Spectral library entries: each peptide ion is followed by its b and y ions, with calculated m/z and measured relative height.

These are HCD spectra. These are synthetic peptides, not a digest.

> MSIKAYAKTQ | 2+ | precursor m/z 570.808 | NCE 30
147.076[90] y1+ / 219.080[45] b2+ / 248.124[93] y2+
332.164[9] b3+ / 376.219[30] y3+ / 405.229[49] y7++
447.256[34] y4+ / 460.259[16] b4+ / 461.771[30] y8++
497.773[38] b9++ / 505.287[37] y9++ / 531.296[38] b5+
610.320[52] y5+ / 681.357[100] y6+ / 694.359[23] b6+
765.396[35] b7+ / 809.452[62] y7+ / 893.491[27] b8+
922.536[11] y8+ / 994.539[21] b9+ / 1009.568[10] y9+

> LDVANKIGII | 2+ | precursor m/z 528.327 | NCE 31
132.102[52] y1+ / 229.118[100] b2+ / 245.186[10] y2+
328.187[36] b3+ / 399.224[7] b4+ / 414.271[10] y8++
415.292[4] y4+ / 513.267[6] b5+ / 543.386[17] y5+
641.362[13] b6+ / 657.429[56] y6+ / 728.466[100] y7+
754.446[5] b7+ / 811.467[38] b8+ / 827.535[49] y8+
924.551[21] b9+ / 942.562[35] y9+

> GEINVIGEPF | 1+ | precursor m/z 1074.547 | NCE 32
166.086[8] y1+ / 187.071[16] b2+ / 263.139[74] y2+
300.155[34] b3+ / 414.198[32] b4+ / 513.267[100] b5+
562.287[8] y5+ / 626.351[12] b6+ / 683.372[11] b7+
812.415[18] b8+

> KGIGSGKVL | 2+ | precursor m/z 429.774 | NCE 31
132.102[18] y1+ / 186.124[18] b2+ / 231.170[31] y2+
299.208[13] b3+ / 314.692[13] b7++ / 356.229[9] b4+
364.227[55] b8++ / 443.261[10] b5+ / 500.283[18] b6+
560.340[12] y6+ / 628.378[100] b7+ / 727.446[15] b8+
730.446[27] y8+

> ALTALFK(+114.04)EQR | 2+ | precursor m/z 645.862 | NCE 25
175.119[9] y1+ / 185.128[20] b2+ / 286.176[24] b3+
303.178[9] y2+ / 357.213[28] b4+ / 411.217[4] y5++
432.220[21] y3+ / 467.759[11] y6++ / 470.297[19] b5+
503.277[15] y7++ / 553.801[66] y8++ / 610.343[8] y9++
617.366[11] b6+ / 674.358[39] y4+ / 821.426[100] y5+
859.504[7] b7+ / 934.510[52] y6+ / 988.546[7] b8+
1005.548[32] y7+ / 1106.595[33] y8+ / 1116.605[6] b9+

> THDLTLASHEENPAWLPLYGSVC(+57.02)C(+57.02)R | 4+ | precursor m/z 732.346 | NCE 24
175.119[1] y1+ / 239.114[2] b2+ / 335.150[1] y2+
354.141[2] b3+ / 451.186[5] y7++ / 482.560[2] b13+++
495.180[10] y3+ / 506.239[2] b14+++ / 556.255[71] y9++
568.273[11] b5+ / 594.249[5] y4+ / 605.960[7] b16+++
612.797[5] y10++ / 638.311[4] b17+++ / 674.810[25] b12++
681.281[10] y5+ / 681.357[1] b6+ / 723.336[9] b13++
738.302[41] y6+ / 752.394[1] b7+ / 758.855[100] b14++
851.895[69] b15++ / 901.365[30] y7+ / 908.437[52] b16++
956.963[2] b17++ / 1013.505[5] b18++ / 1014.450[6] y8+
1111.502[49] y9+ / 1234.570[1] b11+ / 1348.613[3] b12+
1410.666[1] y11+ / 1516.703[3] b14+

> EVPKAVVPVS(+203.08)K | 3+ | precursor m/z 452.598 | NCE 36
147.113[100] y1+ / 229.118[22] b2+ / 525.303[42] b5+
624.372[92] b6+ / 633.345[22] y4+

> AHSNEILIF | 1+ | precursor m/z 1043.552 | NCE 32
209.103[69] b2+ / 296.135[29] b3+ / 410.178[11] b4+
539.221[100] b5+ / 652.305[93] b6+ / 765.389[62] b7+
878.473[19] b8+